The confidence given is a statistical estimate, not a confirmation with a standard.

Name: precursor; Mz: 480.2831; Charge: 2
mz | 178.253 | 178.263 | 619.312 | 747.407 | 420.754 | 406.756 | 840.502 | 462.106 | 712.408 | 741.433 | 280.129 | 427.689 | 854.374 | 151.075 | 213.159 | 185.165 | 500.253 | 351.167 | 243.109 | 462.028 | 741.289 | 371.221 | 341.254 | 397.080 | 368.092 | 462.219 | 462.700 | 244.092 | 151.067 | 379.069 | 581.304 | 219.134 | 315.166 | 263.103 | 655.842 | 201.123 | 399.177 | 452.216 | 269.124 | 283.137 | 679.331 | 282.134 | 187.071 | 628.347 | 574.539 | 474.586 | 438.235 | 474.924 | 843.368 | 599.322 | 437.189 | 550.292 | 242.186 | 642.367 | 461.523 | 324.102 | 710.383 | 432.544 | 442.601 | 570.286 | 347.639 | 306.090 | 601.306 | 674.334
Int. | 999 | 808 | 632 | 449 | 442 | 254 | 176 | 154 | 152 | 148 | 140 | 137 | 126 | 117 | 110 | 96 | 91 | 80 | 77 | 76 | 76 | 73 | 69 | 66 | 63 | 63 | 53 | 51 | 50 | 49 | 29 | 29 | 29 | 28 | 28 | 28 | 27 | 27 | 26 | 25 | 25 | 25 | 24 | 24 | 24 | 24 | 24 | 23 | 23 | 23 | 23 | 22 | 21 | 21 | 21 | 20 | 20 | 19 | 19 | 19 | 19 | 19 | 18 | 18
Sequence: VLKPGM[Oxidation]VVT
Posterior probability: 0.98
Alternatives: n/a
Formula: C43H78N10O12S
Error: -0.5 ppm
Cleavages seen: 5 of 8
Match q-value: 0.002
Measured neutral mass: 958.552 Da
Annotated peaks:
ion	m/z
a2	185.165
y2-18	201.123
b2	213.159
y2	219.134
b3	341.254
b7^2+	371.221
b8^2+	420.754
int PGM[Oxidation]VV	500.253
y6-18	601.306
y6	619.312
b6	642.367
b7	741.433
y7	747.407
b8	840.502

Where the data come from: The sample material stems from Homo sapiens. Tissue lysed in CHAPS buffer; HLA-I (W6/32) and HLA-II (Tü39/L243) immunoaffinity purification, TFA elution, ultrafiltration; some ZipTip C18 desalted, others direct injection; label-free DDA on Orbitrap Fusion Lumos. Recorded for this sample: material: brain tumor tissue; clinical group: medulloblastoma; extract: HLA class I immunoprecipitation (W6/32). These peptides were analyzed without prior protease digestion. Acquisition: CID on Orbitrap Fusion Lumos.